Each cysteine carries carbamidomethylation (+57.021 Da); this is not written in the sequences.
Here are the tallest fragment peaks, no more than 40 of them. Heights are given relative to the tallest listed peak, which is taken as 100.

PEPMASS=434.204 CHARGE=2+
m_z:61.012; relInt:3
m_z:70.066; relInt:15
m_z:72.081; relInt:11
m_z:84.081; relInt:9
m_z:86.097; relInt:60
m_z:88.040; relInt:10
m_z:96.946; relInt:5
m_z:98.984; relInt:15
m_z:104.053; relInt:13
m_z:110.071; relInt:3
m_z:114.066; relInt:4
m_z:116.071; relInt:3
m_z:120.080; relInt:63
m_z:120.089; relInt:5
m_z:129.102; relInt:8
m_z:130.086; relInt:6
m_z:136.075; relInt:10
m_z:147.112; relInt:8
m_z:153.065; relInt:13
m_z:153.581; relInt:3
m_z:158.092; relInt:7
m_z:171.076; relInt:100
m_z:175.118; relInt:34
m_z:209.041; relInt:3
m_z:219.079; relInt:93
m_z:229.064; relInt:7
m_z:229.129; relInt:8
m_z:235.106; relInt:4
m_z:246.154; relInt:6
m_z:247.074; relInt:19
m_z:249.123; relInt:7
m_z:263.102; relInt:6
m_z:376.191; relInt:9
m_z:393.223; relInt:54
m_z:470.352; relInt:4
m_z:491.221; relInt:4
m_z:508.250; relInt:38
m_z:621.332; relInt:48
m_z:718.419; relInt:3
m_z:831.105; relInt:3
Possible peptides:
#1 DMLDFAR (prob. 0.99)
Theoretical neutral mass: 866.3956 Da
Explained intensity: 65%
Cleavages seen: 5 of 6
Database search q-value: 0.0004
Protein: Phosphoglycerate kinase (pgk, A0A0K2G913)
Protein positions: 245-251
Species: Nitrospira moscoviensis
Residues whose order the peaks leave open: D1-M2
Fragment matches:
175.12 → y1
246.15 → y2
393.22 → y3
508.25 → y4
621.33 → y5
247.07 → b2
158.09 → y1-NH3
229.13 → y2-NH3
491.22 → y4-NH3
229.06 → b2-H2O
88.04 → a1
219.08 → a2
235.11 → int DF-CO
263.10 → int DF
86.10 → imm L/I
104.05 → imm M
120.08 → imm F

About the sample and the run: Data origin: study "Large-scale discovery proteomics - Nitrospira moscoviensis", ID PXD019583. Sample organism: Nitrospira moscoviensis. Deep discovery proteomics of the nitrite-oxidizing bacterium Nitrospira moscoviensis grown on nitrite in a membrane bioreactor, to confirm expression of a genome-scale metabolic model. A soluble/whole-cell protein digest was split into 8 high pH reversed-phase fractions, and a membrane protein fraction was digested with five protease schemes; each was injected in duplicate. Experimental condition: run type: fraction series; strain: M-1; genome: NZ_CP011801.1; material: cells; medium: NOB mineral salts medium with nitrite; setting: membrane bioreactor, steady state; extract: soluble protein fraction, high pH reversed-phase fractionated; fraction: high pH fraction 3. Cleaved with trypsin. Mass spectrometer used: Q Exactive.